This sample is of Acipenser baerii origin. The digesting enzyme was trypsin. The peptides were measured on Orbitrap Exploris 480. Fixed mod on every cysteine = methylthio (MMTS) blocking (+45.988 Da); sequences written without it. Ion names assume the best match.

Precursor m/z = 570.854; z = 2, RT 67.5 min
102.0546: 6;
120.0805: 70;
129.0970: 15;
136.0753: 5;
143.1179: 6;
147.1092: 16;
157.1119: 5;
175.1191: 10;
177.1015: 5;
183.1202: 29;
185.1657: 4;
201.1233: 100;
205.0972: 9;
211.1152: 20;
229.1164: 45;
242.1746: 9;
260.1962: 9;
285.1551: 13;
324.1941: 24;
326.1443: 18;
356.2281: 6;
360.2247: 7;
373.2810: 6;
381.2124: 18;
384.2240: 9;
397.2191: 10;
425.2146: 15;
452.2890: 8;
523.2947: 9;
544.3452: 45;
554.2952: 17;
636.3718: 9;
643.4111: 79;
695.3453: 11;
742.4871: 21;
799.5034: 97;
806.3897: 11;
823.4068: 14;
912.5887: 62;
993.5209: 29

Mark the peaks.
260.1962 → y2 +LK
373.2810 → y3 +L
544.3452 → y5 +GN
643.4111 → y6 +V
742.4871 → y7 +V
799.5034 → y8 +G
912.5887 → y9 +L
229.1164 → b2 +EV
324.1941 → b3-H2O
381.2124 → b4-H2O
636.3718 → b7-H2O
102.0546 → a1
201.1233 → a2
285.1551 → int(GNL)
384.2240 → int(VGNL)

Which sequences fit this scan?
1. EVLGVVGNLLK (99%)

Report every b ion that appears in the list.
b2.

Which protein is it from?
Pulmonary surfactant-associated protein B (AOXY_G14742, A0AAD8D8H2, Acipenser oxyrinchus), residues 67 to 77.

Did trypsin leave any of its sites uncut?
No missed sites.